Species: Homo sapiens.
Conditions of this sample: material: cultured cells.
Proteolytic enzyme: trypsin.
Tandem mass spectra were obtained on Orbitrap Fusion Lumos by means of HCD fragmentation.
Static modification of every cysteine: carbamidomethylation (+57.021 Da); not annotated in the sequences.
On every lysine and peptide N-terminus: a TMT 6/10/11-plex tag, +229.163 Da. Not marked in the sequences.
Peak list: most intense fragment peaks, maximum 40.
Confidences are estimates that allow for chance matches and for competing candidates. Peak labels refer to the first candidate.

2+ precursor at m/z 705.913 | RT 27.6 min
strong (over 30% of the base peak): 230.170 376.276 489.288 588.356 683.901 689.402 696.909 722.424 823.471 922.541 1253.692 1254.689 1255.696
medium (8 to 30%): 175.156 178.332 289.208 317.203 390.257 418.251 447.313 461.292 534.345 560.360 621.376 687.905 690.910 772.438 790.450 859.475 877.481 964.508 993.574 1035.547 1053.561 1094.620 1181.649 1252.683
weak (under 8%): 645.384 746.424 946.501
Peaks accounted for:
| m/z | ion |
|---|---|
| 376.28 | y1 |
| 447.31 | y2 |
| 534.35 | y3 |
| 621.38 | y4 |
| 722.42 | y5 |
| 823.47 | y6 |
| 922.54 | y7 |
| 993.57 | y8 |
| 1094.62 | y9 |
| 317.20 | b1 |
| 418.25 | b2 |
| 489.29 | b3 |
| 588.36 | b4 |
| 689.40 | b5 |
| 790.45 | b6 |
| 877.48 | b7 |
| 964.51 | b8 |
| 1035.55 | b9 |
| 772.44 | b6-H2O |
| 859.48 | b7-H2O |
| 946.50 | b8-H2O |
| 289.21 | a1 |
| 390.26 | a2 |
| 461.29 | a3 |
| 560.36 | a4 |
| 696.91 | precursor-H2O²⁺ |
| 230.17 | intact tag |
Top hit: STAVTTSSAK, 99%
Mods: only the fixed ones; Explained intensity: 72%; Cleavages seen: 9 of 9; Source protein: RNA-binding protein Raly (RALY, Q9UKM9); Position in protein: 170-179